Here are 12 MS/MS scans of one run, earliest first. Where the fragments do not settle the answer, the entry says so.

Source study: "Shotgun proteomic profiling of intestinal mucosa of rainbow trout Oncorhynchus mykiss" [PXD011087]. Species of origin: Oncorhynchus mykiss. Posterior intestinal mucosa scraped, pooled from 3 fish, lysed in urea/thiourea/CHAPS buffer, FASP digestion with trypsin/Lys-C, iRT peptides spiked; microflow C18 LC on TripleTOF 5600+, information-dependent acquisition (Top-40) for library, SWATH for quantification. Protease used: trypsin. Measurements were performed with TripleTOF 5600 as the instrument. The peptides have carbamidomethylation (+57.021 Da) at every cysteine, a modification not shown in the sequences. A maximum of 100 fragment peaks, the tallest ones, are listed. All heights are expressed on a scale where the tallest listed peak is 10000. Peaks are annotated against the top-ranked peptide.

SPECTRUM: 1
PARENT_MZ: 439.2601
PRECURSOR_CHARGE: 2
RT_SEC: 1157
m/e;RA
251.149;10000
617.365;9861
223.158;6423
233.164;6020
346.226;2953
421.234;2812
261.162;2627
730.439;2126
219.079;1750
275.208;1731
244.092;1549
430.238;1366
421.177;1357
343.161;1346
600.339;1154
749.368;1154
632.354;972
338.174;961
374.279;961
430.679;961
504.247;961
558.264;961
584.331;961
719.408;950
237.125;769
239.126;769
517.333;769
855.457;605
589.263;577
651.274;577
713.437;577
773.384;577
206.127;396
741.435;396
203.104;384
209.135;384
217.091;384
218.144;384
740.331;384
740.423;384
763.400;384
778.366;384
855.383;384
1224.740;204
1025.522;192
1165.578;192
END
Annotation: y2 +KK 275.208, y3 +V 374.279, y5 +NE 617.365, y6 +I 730.439, b2 +FI 261.162, b4 +NE 504.247, y5-NH3 600.339, a2 233.164, internal NEV 343.161
Peptide: FINEVKK
How sure: uncertain
Observed mass: 876.506 Da

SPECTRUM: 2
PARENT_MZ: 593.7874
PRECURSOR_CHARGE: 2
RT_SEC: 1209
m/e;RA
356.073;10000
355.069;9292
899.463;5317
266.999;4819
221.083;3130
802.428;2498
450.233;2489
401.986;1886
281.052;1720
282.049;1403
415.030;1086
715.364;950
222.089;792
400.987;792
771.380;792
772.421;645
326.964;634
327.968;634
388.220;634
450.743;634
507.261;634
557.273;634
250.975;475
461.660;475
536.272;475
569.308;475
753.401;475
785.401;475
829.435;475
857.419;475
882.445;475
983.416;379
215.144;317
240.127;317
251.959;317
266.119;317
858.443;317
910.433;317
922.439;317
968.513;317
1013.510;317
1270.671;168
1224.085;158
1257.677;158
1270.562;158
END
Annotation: y4 388.220, y8 802.428, y9 +P 899.463, y9²⁺ 450.233, y10 +N 1013.510, y10²⁺ 507.261, y8-NH3 785.401, y9-NH3 882.445
Peptide: [Acetyl]-MNPSGNRPSGK
How sure: uncertain
Observed mass: 1185.560 Da

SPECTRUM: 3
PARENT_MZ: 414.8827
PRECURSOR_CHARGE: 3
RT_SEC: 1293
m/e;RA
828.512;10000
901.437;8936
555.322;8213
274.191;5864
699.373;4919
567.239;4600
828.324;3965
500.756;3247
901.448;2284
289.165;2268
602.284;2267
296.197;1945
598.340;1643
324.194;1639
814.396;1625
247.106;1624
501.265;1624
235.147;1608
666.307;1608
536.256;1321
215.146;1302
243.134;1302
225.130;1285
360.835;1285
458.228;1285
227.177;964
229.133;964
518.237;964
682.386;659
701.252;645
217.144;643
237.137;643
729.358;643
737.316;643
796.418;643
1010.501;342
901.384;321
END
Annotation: y5 598.340, y6 +T 699.373, y7 +D 814.396, y8 +S 901.437, y9²⁺ +V 500.756, b2 +EL 243.134, b3-H2O 324.194
Peptide: ELVSDTSQHVK
How sure: probable
Calculated monoisotopic mass: 1241.6252 Da
Precursor mass error: +0.9 ppm
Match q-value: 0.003
Observed mass: 1241.626 Da

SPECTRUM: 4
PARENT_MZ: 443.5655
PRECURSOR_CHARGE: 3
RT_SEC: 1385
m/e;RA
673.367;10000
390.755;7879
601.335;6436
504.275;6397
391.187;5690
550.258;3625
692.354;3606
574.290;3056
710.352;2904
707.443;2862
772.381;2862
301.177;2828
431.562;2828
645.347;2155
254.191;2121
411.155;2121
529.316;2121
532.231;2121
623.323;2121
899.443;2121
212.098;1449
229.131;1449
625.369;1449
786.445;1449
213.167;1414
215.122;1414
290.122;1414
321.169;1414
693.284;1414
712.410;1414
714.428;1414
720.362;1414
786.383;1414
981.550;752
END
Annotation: y3 +TDR 391.187, y4 +L 504.275, y5 +P 601.335, y8 +PNS 899.443, b6²⁺ 321.169, b6-H2O 623.323, b7-H2O 710.352
Peptide: EATKPNSPLTDR
How sure: probable
Calculated monoisotopic mass: 1327.6732 Da
Precursor mass error: +1.1 ppm
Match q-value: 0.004
Observed mass: 1327.675 Da

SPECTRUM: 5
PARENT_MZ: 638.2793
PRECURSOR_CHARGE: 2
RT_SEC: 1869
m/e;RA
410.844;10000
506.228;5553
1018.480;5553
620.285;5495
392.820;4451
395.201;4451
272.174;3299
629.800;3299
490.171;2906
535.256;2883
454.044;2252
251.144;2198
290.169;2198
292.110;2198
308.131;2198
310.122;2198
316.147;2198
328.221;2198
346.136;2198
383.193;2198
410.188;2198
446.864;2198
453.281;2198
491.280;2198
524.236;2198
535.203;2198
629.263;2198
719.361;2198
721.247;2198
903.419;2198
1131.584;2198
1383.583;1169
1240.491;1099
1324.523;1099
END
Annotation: none
Peptide: none found
Observed mass: 1274.544 Da

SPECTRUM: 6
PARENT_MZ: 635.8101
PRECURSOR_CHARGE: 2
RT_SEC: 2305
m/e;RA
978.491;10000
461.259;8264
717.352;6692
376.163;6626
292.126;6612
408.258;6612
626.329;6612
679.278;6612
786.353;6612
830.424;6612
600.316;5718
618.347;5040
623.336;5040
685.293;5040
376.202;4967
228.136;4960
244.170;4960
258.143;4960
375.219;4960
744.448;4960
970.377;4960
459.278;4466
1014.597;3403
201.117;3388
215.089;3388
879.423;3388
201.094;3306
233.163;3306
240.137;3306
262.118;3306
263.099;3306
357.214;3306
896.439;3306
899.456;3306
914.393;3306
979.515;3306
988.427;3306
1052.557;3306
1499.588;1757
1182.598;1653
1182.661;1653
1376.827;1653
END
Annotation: y5 685.293, y6 +T 786.353, y7 +Q 914.393, b3 +SVA 258.143, b4 +V 357.214, b3-H2O 240.137
Peptide: SVAVQTSEYMR
How sure: favoured
Observed mass: 1269.606 Da

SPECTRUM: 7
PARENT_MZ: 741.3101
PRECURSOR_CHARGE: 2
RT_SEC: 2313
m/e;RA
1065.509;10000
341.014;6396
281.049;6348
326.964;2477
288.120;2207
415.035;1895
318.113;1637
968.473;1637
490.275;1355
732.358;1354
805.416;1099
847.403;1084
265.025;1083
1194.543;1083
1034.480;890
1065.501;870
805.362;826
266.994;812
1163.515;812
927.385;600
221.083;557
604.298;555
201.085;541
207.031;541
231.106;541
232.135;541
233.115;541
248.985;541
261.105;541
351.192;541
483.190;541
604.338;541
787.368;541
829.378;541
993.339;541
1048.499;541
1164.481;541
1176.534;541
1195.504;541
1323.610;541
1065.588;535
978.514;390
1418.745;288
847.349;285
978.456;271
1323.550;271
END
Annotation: none
Peptide: not identified
Observed mass: 1480.606 Da

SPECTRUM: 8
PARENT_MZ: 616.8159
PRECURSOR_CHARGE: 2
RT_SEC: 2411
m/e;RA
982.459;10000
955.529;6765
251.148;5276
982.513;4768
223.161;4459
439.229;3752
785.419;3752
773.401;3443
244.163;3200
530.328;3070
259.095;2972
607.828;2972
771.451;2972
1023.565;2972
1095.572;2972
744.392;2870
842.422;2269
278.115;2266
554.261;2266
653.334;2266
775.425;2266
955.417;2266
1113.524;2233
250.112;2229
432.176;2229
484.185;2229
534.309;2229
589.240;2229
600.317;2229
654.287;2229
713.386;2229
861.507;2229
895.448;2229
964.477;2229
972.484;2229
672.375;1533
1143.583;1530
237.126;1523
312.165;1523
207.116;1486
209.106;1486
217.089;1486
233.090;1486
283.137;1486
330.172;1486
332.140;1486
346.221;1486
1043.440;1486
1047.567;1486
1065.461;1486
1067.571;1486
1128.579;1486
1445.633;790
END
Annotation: y3 +TYR 439.229, y4 +D 554.261, y5 +V 653.334, y9 1095.572, b2 +HL 251.148, b8 895.448, y8-H2O 964.477
Peptide: HLSELVDTYR
How sure: probable
Calculated monoisotopic mass: 1231.6197 Da
Precursor mass error: -2.0 ppm
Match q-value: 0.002
Observed mass: 1231.617 Da

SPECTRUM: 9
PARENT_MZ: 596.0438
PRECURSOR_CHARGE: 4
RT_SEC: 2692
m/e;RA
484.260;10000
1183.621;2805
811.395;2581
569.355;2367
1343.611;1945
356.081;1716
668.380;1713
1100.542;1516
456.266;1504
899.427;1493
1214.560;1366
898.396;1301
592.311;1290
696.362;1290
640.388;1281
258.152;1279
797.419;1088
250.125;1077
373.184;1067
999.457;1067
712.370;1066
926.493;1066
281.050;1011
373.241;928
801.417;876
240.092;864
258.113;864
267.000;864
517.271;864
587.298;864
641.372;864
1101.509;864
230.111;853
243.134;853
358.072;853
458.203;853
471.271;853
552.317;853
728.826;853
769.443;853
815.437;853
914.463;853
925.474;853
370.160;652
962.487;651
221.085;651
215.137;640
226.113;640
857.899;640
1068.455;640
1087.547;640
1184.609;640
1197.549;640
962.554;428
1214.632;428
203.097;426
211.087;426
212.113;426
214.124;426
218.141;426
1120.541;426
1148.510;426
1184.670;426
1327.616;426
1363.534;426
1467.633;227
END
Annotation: y5 696.362, y6 +D 811.395, y7 +S 898.396, y8 +T 999.457, y10 +NT 1214.560, y11 +E 1343.611, y12²⁺ +L 728.826, b4 484.260, b6 +IA 668.380, b7 +E 797.419, b8 +Q 925.474, y10-NH3 1197.549, a4 456.266, a6 640.388
Peptide: RQAQIAEQLENTTSDYEKEK
How sure: probable
Calculated monoisotopic mass: 2380.1506 Da
Precursor mass error: -1.9 ppm
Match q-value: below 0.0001
Observed mass: 2380.146 Da

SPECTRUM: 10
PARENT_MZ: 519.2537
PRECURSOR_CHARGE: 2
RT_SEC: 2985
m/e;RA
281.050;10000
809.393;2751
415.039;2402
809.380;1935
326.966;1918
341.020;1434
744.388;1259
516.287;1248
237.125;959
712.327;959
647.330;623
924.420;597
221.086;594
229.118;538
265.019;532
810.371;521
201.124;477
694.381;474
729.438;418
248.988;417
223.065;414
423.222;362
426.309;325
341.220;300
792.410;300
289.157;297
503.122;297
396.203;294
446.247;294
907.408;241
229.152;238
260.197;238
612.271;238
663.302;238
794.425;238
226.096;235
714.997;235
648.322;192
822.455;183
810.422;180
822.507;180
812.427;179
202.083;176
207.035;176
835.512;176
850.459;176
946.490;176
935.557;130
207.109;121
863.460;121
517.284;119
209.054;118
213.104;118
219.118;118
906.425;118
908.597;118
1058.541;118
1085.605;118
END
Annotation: y3 +FEK 423.222, y6 +TGM 712.327, y7 +P 809.380, y8 +D 924.420, b2 +LD 229.118, a2 201.124
Peptide: LDPTGMFEK
How sure: favoured
Observed mass: 1036.493 Da

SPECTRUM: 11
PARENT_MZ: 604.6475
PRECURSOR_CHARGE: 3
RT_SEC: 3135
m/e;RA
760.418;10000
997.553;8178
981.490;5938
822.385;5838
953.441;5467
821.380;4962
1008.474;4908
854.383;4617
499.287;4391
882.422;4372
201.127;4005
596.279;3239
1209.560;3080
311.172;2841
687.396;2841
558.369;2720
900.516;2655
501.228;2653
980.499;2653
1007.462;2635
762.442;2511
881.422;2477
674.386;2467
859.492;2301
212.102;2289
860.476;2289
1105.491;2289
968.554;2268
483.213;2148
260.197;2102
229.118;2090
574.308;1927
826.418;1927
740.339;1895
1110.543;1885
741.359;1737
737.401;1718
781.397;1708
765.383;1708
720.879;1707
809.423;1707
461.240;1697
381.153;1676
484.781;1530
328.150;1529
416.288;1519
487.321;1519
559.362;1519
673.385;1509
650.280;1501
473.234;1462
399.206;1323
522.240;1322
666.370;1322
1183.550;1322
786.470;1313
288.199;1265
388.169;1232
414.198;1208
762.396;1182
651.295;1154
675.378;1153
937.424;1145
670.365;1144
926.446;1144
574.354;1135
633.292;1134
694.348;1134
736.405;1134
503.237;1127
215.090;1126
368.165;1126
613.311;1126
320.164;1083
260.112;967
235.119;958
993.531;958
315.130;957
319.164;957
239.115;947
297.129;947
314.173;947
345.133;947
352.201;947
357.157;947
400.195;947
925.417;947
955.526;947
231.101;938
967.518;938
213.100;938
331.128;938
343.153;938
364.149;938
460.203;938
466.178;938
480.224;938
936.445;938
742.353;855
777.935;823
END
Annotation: y2 +IK 260.197, y4 +GV 416.288, y5 +A 487.321, y6 +A 558.369, y7 +D 673.385, y8 +S 760.418, y9 +V 859.492, b3 +GAM 260.112, b7 740.339, b8 +N 854.383, b9 +V 953.441
Peptide: GAMLTHENVVSDAAGVIK
How sure: secure
Calculated monoisotopic mass: 1810.9247 Da
Precursor mass error: -2.2 ppm
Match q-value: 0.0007
Observed mass: 1810.921 Da

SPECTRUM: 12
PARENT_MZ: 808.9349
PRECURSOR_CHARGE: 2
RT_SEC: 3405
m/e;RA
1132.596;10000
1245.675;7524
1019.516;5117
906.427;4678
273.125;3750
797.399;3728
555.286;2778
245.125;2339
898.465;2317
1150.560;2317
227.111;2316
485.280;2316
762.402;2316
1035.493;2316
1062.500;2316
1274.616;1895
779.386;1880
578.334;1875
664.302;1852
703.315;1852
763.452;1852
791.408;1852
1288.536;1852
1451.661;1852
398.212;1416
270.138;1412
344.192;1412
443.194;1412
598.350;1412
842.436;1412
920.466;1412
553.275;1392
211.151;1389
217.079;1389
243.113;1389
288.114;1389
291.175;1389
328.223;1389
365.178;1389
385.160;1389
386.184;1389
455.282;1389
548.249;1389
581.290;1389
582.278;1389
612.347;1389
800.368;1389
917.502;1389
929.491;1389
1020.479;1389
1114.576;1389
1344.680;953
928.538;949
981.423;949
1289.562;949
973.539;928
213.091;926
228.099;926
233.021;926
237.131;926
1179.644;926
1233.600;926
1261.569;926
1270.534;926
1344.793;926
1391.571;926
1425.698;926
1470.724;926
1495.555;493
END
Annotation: y5 555.286, y7 +VH 791.408, y8 +D 906.427, y9 +L 1019.516, y10 +L 1132.596, y11 +I 1245.675, b6 485.280, b7 +L 598.350, y10-H2O 1114.576, internal ILLD 455.282
Peptide: GSGAVILLDVHTYSGK
How sure: probable
Calculated monoisotopic mass: 1615.8570 Da
Precursor mass error: -1.1 ppm
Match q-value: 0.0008
Observed mass: 1615.855 Da